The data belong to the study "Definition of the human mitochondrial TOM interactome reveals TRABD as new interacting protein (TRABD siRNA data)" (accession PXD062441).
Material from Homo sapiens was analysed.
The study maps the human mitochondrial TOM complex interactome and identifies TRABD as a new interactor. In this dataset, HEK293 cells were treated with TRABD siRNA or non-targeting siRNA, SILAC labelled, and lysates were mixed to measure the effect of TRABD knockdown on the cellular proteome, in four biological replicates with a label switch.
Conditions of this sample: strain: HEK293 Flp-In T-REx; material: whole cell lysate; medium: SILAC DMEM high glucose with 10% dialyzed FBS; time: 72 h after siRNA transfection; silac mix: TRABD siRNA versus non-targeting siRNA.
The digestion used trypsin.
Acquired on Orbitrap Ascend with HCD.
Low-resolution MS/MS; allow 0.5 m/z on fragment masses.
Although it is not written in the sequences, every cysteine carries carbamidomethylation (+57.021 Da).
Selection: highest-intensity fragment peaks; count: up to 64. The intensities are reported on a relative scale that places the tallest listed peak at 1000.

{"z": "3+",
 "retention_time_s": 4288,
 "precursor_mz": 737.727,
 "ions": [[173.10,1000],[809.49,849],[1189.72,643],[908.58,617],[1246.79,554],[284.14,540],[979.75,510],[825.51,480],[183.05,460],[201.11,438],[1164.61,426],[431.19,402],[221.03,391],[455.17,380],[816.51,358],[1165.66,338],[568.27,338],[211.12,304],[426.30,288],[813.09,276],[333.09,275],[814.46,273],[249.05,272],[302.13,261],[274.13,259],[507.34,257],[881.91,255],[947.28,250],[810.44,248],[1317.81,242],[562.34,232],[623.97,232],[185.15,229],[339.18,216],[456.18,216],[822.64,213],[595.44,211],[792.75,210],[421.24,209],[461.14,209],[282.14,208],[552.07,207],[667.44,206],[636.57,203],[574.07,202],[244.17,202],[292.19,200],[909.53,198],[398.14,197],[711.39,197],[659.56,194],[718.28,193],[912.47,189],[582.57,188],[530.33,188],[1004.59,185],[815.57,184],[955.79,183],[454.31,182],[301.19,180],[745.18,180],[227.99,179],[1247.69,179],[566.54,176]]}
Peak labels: 292.19 = y2, 455.17 = y3, 568.27 = y4, 667.44 = y5, 809.49 = y7, 908.58 = y8, 979.75 = y9, 1189.72 = y11, 595.44 = y11 2+, 1246.79 = y12, 623.97 = y12 2+, 1317.81 = y13, 659.56 = y13 2+, 825.51 = y16 2+, 881.91 = y17 2+, 955.79 = y18 2+, 201.11 = b2, 302.13 = b3, 562.34 = b5, 822.64 = b17 2+, 284.14 = b3-H2O, 431.19 = b4-H2O, 173.10 = a2, 421.24 = a4, 274.13 = a3 or y2-H2O, 810.44 = y7 iso1, 909.53 = y8 iso1, 1247.69 = y12 iso1
Best candidate: SITFLCGDAGPLAVAAVLYHK[Label:13C(6)15N(2)]
ID confidence: 99%
Modified residues: a heavy SILAC label on K21
Matched intensity: 54%
Cleavages seen: 14 of 20
Source protein: Glutathione S-transferase LANCL1 (LANCL1, O43813)
Position in protein: 103-123